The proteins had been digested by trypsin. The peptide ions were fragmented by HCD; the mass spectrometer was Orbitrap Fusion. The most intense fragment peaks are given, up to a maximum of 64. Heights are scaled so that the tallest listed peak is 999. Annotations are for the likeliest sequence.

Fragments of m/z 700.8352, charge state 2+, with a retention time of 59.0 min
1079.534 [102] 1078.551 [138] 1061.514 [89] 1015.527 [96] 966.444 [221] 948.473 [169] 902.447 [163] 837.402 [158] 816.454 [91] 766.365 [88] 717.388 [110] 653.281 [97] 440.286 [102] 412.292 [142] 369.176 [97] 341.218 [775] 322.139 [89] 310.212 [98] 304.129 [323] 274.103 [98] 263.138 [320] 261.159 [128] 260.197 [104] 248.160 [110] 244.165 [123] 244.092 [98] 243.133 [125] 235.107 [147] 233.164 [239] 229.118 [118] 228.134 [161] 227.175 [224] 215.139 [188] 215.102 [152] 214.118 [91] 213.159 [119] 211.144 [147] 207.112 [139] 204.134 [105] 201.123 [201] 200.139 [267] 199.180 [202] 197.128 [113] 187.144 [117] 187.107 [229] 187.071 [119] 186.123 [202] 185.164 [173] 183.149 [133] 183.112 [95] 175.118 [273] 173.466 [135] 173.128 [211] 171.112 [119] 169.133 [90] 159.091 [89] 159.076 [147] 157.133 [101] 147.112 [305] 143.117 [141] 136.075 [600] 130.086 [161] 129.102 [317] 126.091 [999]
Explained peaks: 129.102 -> y1-H2O, 130.086 -> y1-NH3, 147.112 -> y1, 248.160 -> y2, 304.129 -> b3-H2O, 322.139 -> b3, 653.281 -> y5, 766.365 -> y6, 837.402 -> y7, 902.447 -> y8-CH4SO, 966.444 -> y8, 1015.527 -> y9-CH4SO, 1061.514 -> y9-H2O, 1079.534 -> y9
Assignment: SSFLEAIM(ox)EETK
Confidence: good
Elemental formula: C60H97N13O23S | Matched intensity: 20%